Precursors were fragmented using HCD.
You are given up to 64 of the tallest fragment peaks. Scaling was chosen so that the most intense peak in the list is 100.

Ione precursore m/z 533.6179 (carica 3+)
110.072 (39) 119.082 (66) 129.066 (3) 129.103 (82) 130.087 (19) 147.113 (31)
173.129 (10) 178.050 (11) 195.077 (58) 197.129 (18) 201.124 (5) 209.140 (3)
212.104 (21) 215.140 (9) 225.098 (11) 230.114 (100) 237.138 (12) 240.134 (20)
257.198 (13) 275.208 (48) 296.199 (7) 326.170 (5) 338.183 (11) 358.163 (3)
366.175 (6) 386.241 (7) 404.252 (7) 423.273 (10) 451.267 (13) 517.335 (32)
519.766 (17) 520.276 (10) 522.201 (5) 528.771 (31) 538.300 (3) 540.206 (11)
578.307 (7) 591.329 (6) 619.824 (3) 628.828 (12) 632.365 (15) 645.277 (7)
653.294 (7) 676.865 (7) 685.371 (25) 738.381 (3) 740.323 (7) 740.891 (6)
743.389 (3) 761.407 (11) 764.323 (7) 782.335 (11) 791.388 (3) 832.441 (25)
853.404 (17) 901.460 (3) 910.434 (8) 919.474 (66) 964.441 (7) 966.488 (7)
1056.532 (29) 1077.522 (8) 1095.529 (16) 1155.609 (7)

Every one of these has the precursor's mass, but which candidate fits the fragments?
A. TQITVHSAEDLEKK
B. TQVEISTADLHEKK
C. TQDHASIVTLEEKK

Option A. Ion types: b and y; matched: 15 for A, 5 for B and 5 for C.

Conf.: confident
Peak identities: 147.113 [y1]; 275.208 [y2]; 404.252 [y3]; 517.335 [y4]; 632.365 [y5]; 761.407 [y6]; 832.441 [y7]; 919.474 [y8]; 1056.532 [y9]; 528.771 [y9++]; 1155.609 [y10]; 578.307 [y10++]; 628.828 [y11++]; 685.371 [y12++]; 230.114 [b2]; 129.103 [y1-H2O]; 130.087 [y1-NH3]; 257.198 [y2-H2O]; 386.241 [y3-H2O]; 743.389 [y6-H2O]; 901.460 [y8-H2O]; 519.766 [y9-H2O++]; 619.824 [y11-H2O++]; 676.865 [y12-NH3++]; 740.891 [y13-NH3++]; 212.104 [b2-H2O]; 326.170 [b3-NH3]; 173.129 [int(TV-CO)]; 197.129 [int(IT-H2O)]; 201.124 [int(TV)]; 215.140 [int(IT)]; 225.098 [int(HS)]; 338.183 [int(TVH)]; 358.163 [int(EDL)]; 451.267 [int(ITVH)]; 110.072 [Imm-H]